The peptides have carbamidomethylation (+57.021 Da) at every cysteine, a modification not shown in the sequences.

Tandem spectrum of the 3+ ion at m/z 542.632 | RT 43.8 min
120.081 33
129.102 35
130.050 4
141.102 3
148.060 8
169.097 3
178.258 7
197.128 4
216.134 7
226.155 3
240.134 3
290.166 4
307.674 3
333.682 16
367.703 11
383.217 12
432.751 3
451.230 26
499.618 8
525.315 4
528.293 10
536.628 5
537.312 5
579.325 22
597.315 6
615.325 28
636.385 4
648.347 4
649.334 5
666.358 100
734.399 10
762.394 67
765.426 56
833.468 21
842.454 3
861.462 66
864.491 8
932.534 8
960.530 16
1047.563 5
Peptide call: (pyro)-QIFRSFVVSKFRE
Confidence in the match: high, 99%
Other candidates: n/a
Chemical formula: C77H116N20O19; Calculated mass: 1624.8726 Da; Backbone bonds with an ion: 8 of 12; From protein: Protein SON (SON, P18583); Protein positions: 7-19; Taxon: Homo sapiens; Measured neutral mass: 1624.874 Da
Matched peaks: 120.081 (imm F), 130.050 (y1-H2O), 148.060 (y1), 197.128 (a2), 216.134 (SK internal), 290.166 (y4++), 333.682 (y5++), 383.217 (y6++), 432.751 (y7++), 451.230 (y3), 528.293 (b4), 536.628 (parent-H2O+++), 579.325 (y4), 597.315 (b5-H2O), 615.325 (b5), 648.347 (y5-H2O), 649.334 (y5-NH3), 666.358 (y5), 734.399 (a6), 762.394 (b6), 765.426 (y6), 833.468 (a7), 861.462 (b7), 864.491 (y7), 932.534 (a8), 960.530 (b8), 1047.563 (b9)

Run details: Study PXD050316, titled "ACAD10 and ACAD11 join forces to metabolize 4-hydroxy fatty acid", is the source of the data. The sample was taken from Homo sapiens. Recorded for this sample: material: cell lysate affinity pull-down; extract: anti-HA pull-down. Proteins were proteolysed with Glu-C. Instrument = Orbitrap Fusion Lumos; fragmentation = HCD.